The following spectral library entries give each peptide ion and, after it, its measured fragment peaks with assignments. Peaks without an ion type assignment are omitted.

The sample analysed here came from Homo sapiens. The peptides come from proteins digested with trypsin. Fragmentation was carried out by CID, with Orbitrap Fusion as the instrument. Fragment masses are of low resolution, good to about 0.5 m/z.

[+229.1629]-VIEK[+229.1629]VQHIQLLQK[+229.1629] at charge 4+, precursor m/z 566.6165
512.1[100.00] <b9^3>
549.8[82.03] <b10^3>
646.9[38.26] <b7^2>
504.3[35.94] <y2>
431.6[34.18] <b7^3>
703.2[31.32] <b8^2>
578.4[26.73] <b6^2>
617.4[24.78] <y3>
587.5[24.56] <b11^3>
469.4[23.16] <b8^3>
376.2[16.78] <y1>
730.4[16.11] <y4>
630.1[12.47] <b12^3>
858.6[11.30] <y5>
487.2[6.98] <y2-NH3>
505.4[6.90] <y2 iso1>
618.4[6.41] <y3 iso1>
731.4[5.37] <y4 iso1>
543.3[3.10] <a3>
880.5[2.55] <b11^2>
377.2[2.49] <y1 iso1>
859.5[2.48] <y5 iso1>
Confidence in the match: 0.99

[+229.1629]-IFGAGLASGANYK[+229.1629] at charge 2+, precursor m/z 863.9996
788.5[100.00] <b6>
939.6[87.12] <y7>
781.4[80.64] <y5>
618.4[78.24] <b4>
343.2[64.53] <b1>
490.3[62.45] <b2>
1109.5[58.53] <y9>
868.4[55.05] <y6>
1237.6[54.96] <y11>
1384.7[53.79] <y12>
675.4[50.17] <b5>
850.4[45.56] <y6-H2O>
376.3[41.99] <y1>
547.2[39.03] <b3>
928.4[38.49] <b8-H2O>
653.4[36.92] <y3>
315.2[35.40] <a1>
946.5[34.16] <b8>
Confidence in the match: 0.99

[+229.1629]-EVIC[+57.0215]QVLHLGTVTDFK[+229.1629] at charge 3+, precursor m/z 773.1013
661.4[100.00] <b9^2>
996.5[95.63] <y7>
604.8[93.08] <b8^2>
971.3[71.81] <b15^2>
739.4[71.56] <y4>
731.3[59.36] <b4>
1071.6[53.35] <b7>
898.0[51.97] <b14^2>
523.3[49.85] <y2>
767.0[48.94] <precursor-H2O^3>
376.2[47.09] <y1>
1109.6[35.38] <y8>
623.9[34.23] <y9^2>
1072.5[23.96] <b7 iso1>
638.3[22.34] <y3>
838.3[21.30] <y5>
859.5[18.99] <b5>
690.3[18.70] <b10^2>
997.6[16.09] <y7 iso1>
Confidence in the match: 0.99

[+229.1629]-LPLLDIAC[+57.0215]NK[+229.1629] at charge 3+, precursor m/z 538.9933
483.4[100.00] <b7^2>
447.8[53.17] <b6^2>
650.3[45.56] <y3>
533.0[35.72] <precursor-H2O^3>
490.2[31.01] <y2>
325.6[30.18] <y3^2>
781.5[21.23] <b5>
563.4[18.96] <b8^2>
965.6[18.03] <b7>
376.2[15.60] <y1>
721.3[14.58] <y4>
361.2[11.92] <y4^2>
894.5[10.62] <b6>
633.3[9.26] <y3-NH3>
651.2[6.85] <y3 iso1>
491.4[6.28] <y2 iso1>
417.7[6.15] <y5^2>
474.4[6.15] <b7-H2O^2>
895.5[6.02] <b6 iso1>
666.4[4.84] <b4>
782.4[4.81] <b5 iso1>
620.4[4.56] <b9^2>
391.2[4.22] <b5^2>
966.5[4.13] <b7 iso1>
553.4[3.57] <b3>
722.3[3.28] <y4 iso1>
704.3[3.13] <y4-NH3>
634.3[1.97] <y3-NH3 iso1>
377.3[1.50] <y1 iso1>
Confidence in the match: 0.99

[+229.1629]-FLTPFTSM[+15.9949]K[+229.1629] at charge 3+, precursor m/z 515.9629
510.0[100.00] <precursor-H2O^3>
356.2[11.51] <y4^2>
503.2[10.73] <b7-H2O^2>
376.2[8.36] <y1>
305.8[8.23] <y3^2>
468.9[7.72] <b6^2>
523.2[7.53] <y2>
835.4[6.46] <b5>
610.3[5.72] <y3>
591.3[4.78] <b3>
936.5[4.76] <b6>
490.3[4.06] <b2>
478.3[3.12] <y6^2>
836.4[2.08] <b5 iso1>
711.3[1.86] <y4>
937.5[1.82] <b6 iso1>
592.5[1.58] <b3 iso1>
Confidence in the match: 0.99

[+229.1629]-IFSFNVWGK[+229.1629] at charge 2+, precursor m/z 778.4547
1213.6[100.00] <y8>
979.6[91.36] <y6>
769.7[72.27] <precursor-H2O^2>
619.3[52.29] <y3>
937.5[50.83] <b6>
433.3[43.16] <y2>
376.2[35.82] <y1>
1066.5[33.42] <y7>
832.4[32.25] <y5>
343.2[30.64] <b1>
838.4[27.39] <b5>
490.3[22.96] <b2 or y6^2>
724.4[22.50] <b4>
1123.6[21.79] <b7>
577.3[20.01] <b3>
315.2[13.94] <a1>
1214.5[13.75] <y8 iso1>
706.4[11.03] <b4-H2O>
607.4[10.88] <y8^2>
1180.5[9.23] <b8>
Confidence in the match: 0.99